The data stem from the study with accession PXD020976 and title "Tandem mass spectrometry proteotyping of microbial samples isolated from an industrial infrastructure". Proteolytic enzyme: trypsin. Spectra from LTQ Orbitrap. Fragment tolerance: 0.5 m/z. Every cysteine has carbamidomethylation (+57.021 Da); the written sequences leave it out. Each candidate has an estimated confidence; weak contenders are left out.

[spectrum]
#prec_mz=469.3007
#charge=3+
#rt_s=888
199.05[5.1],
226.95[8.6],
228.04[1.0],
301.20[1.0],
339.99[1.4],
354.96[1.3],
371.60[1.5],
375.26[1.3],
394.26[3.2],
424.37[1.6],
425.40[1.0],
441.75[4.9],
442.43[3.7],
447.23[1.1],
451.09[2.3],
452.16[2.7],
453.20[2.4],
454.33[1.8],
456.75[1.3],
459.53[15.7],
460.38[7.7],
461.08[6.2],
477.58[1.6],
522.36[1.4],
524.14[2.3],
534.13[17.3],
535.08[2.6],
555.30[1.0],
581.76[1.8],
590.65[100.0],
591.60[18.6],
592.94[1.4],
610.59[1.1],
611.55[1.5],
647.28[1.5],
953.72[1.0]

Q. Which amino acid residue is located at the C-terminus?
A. Lysine, K.

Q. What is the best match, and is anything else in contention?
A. LIIIAGNTPPLRK (0.99)

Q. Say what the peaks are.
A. a2 at 199.05, b2 at 226.95, y8++ at 441.75, b5 at 524.14, y10++ at 534.13, y11++ at 590.65

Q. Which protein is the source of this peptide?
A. Ribosomal protein L30 (LEL_07925, A0A162LR12, Akanthomyces lecanii), residues 45 to 57.

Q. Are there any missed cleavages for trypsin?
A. 1 skipped, after R12.

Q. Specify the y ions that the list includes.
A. y8, y10 and y11.

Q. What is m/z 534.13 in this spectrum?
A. m/z: 534.13 | Ion: y10++ | Description: the last 10 residues (IAGNTPPLRK), charge 2+